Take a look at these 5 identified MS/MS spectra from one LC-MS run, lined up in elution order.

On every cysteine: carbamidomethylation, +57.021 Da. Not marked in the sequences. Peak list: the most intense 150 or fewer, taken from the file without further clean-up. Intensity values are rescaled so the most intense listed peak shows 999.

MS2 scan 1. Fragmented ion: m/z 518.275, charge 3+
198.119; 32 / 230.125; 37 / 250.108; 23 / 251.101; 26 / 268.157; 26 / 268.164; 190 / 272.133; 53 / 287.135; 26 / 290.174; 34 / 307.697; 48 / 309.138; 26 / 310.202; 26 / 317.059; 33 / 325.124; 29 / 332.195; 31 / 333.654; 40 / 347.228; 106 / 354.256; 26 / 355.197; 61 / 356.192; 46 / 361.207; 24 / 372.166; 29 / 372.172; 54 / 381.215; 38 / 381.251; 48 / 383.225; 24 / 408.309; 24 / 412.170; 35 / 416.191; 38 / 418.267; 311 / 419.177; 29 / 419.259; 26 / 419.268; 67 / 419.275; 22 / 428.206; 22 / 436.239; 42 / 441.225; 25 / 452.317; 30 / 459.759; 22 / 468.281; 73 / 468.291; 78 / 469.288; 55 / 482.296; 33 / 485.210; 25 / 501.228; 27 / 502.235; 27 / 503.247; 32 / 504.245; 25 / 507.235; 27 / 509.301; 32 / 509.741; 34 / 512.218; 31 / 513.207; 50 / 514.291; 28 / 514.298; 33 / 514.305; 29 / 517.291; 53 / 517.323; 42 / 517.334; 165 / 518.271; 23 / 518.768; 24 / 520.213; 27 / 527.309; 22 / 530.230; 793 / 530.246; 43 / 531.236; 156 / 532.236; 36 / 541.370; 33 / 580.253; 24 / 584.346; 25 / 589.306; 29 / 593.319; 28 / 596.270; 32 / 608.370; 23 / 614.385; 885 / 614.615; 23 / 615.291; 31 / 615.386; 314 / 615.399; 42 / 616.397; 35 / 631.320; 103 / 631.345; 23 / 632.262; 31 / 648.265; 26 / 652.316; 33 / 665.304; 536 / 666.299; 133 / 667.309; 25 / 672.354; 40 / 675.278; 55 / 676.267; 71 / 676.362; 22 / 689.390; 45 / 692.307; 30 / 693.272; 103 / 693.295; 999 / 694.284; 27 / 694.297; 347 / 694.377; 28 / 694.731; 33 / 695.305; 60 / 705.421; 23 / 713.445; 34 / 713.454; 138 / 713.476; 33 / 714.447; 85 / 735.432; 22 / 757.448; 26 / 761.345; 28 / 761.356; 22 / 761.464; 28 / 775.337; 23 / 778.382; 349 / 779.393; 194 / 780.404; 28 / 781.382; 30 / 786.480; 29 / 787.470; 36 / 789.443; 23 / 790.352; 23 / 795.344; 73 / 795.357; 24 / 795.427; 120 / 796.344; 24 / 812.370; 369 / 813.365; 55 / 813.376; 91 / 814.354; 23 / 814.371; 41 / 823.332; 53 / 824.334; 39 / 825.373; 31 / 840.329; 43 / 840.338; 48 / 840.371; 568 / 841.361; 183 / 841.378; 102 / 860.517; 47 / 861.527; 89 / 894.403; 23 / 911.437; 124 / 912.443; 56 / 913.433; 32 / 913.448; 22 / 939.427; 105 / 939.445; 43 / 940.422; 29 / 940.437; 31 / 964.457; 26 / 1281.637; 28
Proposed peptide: RDGSNYFVPVAISK (almost certain)
Modifications: none; Theoretical neutral mass: 1551.8045 Da; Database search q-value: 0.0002; Source protein: 50S ribosomal protein L24 (NEF87_003557, A0ABY6HY79); Protein's organism: Candidatus Lokiarchaeum
Marked peaks:
mz,ion
347.228,y3
418.267,y4
614.385,y6
307.697,y6++
713.454,y7
860.517,y8
272.133,b2
416.191,b4
530.230,b5
693.295,b6
840.371,b7
939.427,b8
512.218,b5-H2O
513.207,b5-NH3
675.278,b6-H2O
676.267,b6-NH3
823.332,b7-NH3
412.170,b7-NH3++
509.741,b9-H2O++
502.235,a5
665.304,a6
812.370,a7
911.437,a8
518.271,precursor+++
268.164,internal PVA
381.251,internal PVAI
468.281,internal PVAIS
419.268,y4 isotope
531.236,b5 isotope
532.236,b5 2nd isotope
615.386,y6 isotope
694.297,b6 isotope
695.305,b6 2nd isotope
813.376,a7 isotope
824.334,b7-NH3 isotope
841.378,b7 isotope
912.443,a8 isotope
913.448,a8 2nd isotope
940.422,b8 isotope
940.437,b8 isotope

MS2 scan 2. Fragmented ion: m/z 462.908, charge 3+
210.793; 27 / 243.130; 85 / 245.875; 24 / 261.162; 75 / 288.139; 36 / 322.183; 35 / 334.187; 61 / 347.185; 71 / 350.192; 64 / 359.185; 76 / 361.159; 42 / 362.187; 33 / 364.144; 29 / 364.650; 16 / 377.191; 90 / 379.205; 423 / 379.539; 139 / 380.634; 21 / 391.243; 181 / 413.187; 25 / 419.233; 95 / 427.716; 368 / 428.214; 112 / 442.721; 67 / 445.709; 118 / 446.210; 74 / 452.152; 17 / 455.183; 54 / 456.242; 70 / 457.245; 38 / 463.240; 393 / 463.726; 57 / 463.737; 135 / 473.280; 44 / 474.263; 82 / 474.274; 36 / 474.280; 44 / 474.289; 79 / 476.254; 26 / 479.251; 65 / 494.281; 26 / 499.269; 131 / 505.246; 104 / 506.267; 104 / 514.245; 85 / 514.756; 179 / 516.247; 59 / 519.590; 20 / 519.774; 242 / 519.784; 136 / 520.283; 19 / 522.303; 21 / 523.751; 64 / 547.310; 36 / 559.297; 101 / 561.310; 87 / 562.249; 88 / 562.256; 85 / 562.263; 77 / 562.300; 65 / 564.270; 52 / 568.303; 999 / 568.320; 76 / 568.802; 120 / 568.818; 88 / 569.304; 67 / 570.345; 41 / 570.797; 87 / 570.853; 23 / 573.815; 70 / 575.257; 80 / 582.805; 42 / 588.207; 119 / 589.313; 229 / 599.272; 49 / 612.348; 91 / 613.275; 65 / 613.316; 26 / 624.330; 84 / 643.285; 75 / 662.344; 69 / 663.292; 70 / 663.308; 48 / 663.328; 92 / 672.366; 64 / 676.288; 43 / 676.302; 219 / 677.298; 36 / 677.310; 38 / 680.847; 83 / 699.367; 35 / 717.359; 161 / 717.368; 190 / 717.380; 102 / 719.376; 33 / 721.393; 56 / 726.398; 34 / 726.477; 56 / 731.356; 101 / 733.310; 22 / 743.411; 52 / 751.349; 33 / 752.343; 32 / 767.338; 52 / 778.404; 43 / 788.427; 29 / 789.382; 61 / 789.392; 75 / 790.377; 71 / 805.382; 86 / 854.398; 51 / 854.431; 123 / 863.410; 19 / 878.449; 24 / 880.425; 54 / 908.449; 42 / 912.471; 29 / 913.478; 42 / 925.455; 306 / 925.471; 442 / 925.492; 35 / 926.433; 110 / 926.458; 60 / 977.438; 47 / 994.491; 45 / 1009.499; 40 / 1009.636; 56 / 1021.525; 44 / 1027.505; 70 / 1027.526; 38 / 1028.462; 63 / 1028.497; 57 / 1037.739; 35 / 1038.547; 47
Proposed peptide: VFLTHINWDNK (highly likely)
Modifications: none; Theoretical neutral mass: 1385.7092 Da; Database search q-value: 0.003; Source protein: histidine kinase (NEF87_004821, A0ABY6HYC7); Protein's organism: Candidatus Lokiarchaeum
Marked peaks:
mz,ion
562.263,y4
676.302,y5
789.392,y6
926.433,y7
1027.505,y8
514.245,y8++
570.797,y9++
506.267,b8++
908.449,y7-H2O
1009.499,y8-H2O
505.246,y8-H2O++
677.310,y5 isotope

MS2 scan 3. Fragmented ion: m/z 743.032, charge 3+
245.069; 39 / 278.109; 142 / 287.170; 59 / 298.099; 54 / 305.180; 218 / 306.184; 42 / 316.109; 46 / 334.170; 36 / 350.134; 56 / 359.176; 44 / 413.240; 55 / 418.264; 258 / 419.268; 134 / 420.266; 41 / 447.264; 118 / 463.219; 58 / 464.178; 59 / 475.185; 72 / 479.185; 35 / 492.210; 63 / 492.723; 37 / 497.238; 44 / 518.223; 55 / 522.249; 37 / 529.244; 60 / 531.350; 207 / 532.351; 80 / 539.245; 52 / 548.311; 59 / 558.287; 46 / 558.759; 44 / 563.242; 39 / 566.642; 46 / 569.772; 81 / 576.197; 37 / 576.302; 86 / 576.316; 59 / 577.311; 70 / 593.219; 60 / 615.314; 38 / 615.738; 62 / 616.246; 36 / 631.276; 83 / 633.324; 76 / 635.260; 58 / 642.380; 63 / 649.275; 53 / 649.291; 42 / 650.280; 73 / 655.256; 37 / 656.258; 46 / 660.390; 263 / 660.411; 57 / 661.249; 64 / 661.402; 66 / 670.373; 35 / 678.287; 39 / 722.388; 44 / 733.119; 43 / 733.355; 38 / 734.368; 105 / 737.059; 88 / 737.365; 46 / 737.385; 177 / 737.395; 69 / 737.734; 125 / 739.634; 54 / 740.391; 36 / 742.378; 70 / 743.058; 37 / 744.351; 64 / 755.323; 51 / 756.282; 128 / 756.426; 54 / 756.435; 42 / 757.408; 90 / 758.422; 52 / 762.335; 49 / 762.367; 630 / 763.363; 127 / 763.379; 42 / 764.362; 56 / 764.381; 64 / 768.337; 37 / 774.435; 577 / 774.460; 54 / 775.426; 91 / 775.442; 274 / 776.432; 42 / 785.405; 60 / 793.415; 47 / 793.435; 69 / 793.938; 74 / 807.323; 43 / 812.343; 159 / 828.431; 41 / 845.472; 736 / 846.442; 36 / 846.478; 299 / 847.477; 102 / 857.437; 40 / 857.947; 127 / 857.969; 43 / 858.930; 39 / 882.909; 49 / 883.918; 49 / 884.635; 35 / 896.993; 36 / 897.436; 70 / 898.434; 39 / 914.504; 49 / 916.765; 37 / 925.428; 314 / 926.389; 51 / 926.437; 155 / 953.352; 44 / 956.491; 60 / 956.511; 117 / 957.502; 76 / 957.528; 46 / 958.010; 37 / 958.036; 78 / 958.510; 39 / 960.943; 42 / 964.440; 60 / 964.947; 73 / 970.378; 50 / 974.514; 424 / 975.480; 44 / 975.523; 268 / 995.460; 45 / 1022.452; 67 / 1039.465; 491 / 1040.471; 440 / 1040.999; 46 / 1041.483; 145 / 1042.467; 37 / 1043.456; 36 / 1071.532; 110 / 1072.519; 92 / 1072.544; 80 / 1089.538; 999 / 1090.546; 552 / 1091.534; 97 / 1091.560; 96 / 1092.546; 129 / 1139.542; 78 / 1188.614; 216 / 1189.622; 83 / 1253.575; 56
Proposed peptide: IGIYEGEYNVDEANELLGTK (almost certain)
Modifications: none; Theoretical neutral mass: 2226.0692 Da; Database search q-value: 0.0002; Source protein: SCP2 domain-containing protein (NEF87_001315, A0ABY6HND2); Protein's organism: Candidatus Lokiarchaeum
Marked peaks:
mz,ion
305.180,y3
418.264,y4
531.350,y5
660.390,y6
774.435,y7
845.472,y8
974.514,y9
1089.538,y10
1188.614,y11
733.355,y13++
447.264,b4
576.302,b5
633.324,b6
762.367,b7
925.428,b8
1039.465,b9
1253.575,b11
287.170,y3-H2O
642.380,y6-H2O
756.426,y7-H2O
757.408,y7-NH3
828.431,y8-NH3
956.511,y9-H2O
957.502,y9-NH3
1071.532,y10-H2O
1072.519,y10-NH3
558.287,b5-H2O
615.314,b6-H2O
1022.452,b9-NH3
419.268,a4
548.311,a5
734.368,a7
897.436,a8
737.365,precursor-NH3+++
350.134,internal YEG
413.240,internal ELLG
463.219,internal GIYE
464.178,internal GEYN
492.210,internal YNVD
306.184,y3 isotope
532.351,y5 isotope
763.363,b7 isotope
764.362,b7 2nd isotope
775.442,y7 isotope
846.478,y8 isotope
847.477,y8 2nd isotope
898.434,a8 isotope
926.437,b8 isotope
975.523,y9 isotope
1040.471,b9 isotope
1041.483,b9 2nd isotope
1072.544,y10-H2O isotope
1090.546,y10 isotope
1189.622,y11 isotope

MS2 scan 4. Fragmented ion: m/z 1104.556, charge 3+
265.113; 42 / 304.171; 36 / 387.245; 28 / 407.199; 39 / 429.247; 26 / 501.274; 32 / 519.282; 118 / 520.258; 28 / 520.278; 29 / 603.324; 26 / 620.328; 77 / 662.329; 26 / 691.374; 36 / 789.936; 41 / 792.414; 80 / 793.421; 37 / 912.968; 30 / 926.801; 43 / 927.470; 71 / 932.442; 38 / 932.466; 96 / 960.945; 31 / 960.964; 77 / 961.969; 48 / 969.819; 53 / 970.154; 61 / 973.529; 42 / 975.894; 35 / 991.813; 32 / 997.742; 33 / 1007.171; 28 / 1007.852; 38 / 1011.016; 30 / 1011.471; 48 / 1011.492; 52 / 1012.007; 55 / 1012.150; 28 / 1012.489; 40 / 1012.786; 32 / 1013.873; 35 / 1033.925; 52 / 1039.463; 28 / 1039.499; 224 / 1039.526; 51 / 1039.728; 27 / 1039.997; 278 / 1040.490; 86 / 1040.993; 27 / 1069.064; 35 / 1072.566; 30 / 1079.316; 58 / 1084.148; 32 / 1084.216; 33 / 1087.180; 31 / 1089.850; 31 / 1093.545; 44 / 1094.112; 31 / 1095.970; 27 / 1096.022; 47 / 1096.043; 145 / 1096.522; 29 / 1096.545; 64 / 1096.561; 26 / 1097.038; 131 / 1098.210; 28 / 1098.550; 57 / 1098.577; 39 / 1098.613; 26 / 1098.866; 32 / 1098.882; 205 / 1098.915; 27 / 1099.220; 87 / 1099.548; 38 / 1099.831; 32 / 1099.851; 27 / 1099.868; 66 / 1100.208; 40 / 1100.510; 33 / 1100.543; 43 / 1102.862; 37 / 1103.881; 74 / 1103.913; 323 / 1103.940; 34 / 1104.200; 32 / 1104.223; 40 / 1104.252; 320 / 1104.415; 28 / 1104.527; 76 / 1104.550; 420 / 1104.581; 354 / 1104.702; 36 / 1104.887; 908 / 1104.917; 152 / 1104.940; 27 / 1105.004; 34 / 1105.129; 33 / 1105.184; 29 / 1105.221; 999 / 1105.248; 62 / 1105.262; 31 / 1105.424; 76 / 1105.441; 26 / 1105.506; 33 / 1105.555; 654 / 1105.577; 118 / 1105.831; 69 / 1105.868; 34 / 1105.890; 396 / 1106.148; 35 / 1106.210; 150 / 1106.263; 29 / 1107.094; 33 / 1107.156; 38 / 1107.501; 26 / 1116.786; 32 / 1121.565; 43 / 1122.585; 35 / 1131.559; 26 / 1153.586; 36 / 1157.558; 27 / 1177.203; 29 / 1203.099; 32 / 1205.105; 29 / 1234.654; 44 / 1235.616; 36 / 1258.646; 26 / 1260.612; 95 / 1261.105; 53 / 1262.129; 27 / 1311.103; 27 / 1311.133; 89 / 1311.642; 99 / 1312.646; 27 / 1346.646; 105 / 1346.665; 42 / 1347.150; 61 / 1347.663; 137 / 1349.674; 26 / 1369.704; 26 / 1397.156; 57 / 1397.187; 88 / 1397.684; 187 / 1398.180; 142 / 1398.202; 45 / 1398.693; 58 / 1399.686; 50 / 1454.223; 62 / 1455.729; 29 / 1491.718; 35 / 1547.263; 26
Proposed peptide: EYLITATDTLIGTGPYYQESNSDRLTVYK (highly likely)
Modifications: none; Theoretical neutral mass: 3310.6245 Da; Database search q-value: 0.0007; Source protein: Solute-binding protein family 5 domain-containing protein (NEF87_002286, A0ABY6HR69); Protein's organism: Candidatus Lokiarchaeum
Marked peaks:
mz,ion
1039.499,y18++
1096.043,y19++
1203.099,y21++
1260.612,y22++
1311.133,y23++
1346.665,y24++
1397.187,y25++
519.282,b4
620.328,b5
691.374,b6
792.414,b7
1121.565,b10
1234.654,b11
501.274,b4-H2O
265.113,a2
1098.866,precursor-NH3+++
1104.550,precursor+++
793.421,b7 isotope
1039.997,y18++ isotope
1040.490,y18++ 2nd isotope
1040.993,y18++ 3rd isotope
1096.545,y19++ isotope
1097.038,y19++ 2nd isotope
1104.887,precursor+++ isotope
1261.105,y22++ isotope
1311.642,y23++ isotope
1397.684,y25++ isotope
1398.180,y25++ 2nd isotope
1398.693,y25++ 3rd isotope

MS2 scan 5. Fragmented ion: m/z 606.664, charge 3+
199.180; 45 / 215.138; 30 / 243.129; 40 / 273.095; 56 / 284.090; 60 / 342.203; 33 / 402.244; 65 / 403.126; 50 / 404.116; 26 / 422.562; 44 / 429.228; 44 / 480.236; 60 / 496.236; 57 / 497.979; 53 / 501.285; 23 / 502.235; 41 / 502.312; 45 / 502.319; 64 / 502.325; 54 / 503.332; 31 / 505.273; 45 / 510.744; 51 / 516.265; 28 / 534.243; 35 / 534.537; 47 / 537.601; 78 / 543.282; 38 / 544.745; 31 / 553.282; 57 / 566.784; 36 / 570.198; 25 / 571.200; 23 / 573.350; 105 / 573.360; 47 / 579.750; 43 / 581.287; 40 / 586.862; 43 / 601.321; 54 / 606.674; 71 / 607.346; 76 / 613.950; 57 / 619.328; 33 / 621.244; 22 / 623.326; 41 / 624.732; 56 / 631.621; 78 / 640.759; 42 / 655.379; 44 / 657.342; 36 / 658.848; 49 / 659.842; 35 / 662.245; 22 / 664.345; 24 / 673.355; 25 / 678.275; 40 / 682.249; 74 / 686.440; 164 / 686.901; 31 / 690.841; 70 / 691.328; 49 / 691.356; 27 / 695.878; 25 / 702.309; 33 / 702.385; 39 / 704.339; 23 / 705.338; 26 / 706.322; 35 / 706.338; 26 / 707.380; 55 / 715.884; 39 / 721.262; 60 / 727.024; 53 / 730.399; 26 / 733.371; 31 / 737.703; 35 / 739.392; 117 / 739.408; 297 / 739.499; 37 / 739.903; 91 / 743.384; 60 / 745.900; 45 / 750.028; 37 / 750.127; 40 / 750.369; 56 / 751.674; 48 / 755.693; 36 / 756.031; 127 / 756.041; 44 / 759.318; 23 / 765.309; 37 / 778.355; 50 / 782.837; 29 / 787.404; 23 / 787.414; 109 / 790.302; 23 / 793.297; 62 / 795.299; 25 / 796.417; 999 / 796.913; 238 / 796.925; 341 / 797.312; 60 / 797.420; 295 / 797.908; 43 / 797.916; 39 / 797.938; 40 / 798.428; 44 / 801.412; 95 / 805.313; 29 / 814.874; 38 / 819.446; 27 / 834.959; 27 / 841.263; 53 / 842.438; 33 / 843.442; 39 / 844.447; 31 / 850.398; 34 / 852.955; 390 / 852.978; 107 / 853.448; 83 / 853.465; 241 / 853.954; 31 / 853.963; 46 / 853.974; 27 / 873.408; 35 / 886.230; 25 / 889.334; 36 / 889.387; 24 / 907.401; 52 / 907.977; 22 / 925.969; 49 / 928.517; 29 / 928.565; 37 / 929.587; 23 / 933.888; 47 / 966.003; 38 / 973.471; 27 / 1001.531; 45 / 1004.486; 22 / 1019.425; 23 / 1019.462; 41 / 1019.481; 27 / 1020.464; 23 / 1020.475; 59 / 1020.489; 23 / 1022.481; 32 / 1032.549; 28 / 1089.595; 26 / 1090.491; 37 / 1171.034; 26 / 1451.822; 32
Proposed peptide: ILDSSMKDELIAIIEK (almost certain)
Modifications: none; Theoretical neutral mass: 1816.9856 Da; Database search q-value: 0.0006; Source protein: ATP-dependent endonuclease (NEF87_004852, A0ABY6I0B8); Protein's organism: Candidatus Lokiarchaeum
Marked peaks:
mz,ion
502.325,y4
573.360,y5
686.440,y6
928.565,y8
796.417,y14++
852.955,y15++
342.203,b3
429.228,b4
516.265,b5
1019.462,b9
566.784,b10++
623.326,b11++
658.848,b12++
730.399,y13-NH3++
787.414,y14-H2O++
873.408,b8-NH3
199.180,a2
503.332,y4 isotope
796.913,y14++ isotope
796.925,y14++ isotope
797.420,y14++ 2nd isotope
797.916,y14++ 3rd isotope
1020.464,b9 isotope

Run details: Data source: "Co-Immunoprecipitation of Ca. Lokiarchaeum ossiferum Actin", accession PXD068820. The sample analysed here came from Candidatus Lokiarchaeum ossiferum. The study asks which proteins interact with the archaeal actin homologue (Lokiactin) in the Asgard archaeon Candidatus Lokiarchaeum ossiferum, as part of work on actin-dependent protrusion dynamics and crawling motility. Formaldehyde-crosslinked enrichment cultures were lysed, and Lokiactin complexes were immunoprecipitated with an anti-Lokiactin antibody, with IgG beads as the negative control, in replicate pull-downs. Sample details: material: formaldehyde-crosslinked cell lysate; treatment: anti-Lokiactin antibody pull-down; extract: immunoprecipitation, on-bead digest. Digested with trypsin. The mass spectrometer used for acquisition was timsTOF HT.